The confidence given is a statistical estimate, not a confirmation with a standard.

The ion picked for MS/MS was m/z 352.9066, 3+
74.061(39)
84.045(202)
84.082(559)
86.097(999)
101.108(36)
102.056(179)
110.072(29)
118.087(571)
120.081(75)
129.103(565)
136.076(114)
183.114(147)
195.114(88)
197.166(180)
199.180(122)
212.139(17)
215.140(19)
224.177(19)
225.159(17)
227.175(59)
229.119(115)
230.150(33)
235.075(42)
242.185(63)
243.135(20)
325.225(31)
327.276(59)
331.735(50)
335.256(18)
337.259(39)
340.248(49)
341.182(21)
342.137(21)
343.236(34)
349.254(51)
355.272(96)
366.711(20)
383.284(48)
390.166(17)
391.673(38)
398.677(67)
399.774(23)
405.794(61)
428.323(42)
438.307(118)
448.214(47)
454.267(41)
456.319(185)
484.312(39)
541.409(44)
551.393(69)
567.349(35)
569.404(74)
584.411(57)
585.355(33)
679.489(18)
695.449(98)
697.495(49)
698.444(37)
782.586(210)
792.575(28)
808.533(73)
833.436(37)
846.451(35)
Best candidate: KILTKLLEV [almost certain]
Modified residues: none
Molecular formula: C50H93N11O13
Calculated monoisotopic mass: 1055.6954 Da
Bonds covered: 7 of 8
Organism: Homo sapiens
Residues whose order the peaks leave open: K1-I2
Fragment ions: 74.061 is immonium T, 84.045 is immonium E-H2O, 84.082 is immonium K-NH3, 86.097 is immonium L/I, 101.108 is a1+, 102.056 is immonium E, 118.087 is y1+, 199.180 is int(IL-CO), 212.139 is int(TK-H2O), 215.140 is int(LT), 224.177 is b2-H2O+, 225.159 is b2-NH3+, 227.175 is int(IL), 229.119 is y2-H2O+, 230.150 is int(TK), 242.185 is b2+, 243.135 is int(LE), 325.225 is int(LTK-H2O), 327.276 is a3+, 337.259 is b3-H2O+, 340.248 is b6-H2O++, 343.236 is int(LTK), 349.254 is b6++, 355.272 is b3+, 405.794 is b7++, 428.323 is a4+, 438.307 is b4-H2O+, 456.319 is b4+, 484.312 is int(KLLE), 584.411 is b5+, 679.489 is b6-H2O+, 697.495 is b6+, 792.575 is b7-H2O+

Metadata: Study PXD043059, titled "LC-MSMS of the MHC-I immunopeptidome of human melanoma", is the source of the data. Sample origin: Homo sapiens. Sample details: extract: MHC class I immunoprecipitated peptides. Digestion enzyme: none used. The instrument was orbitrap.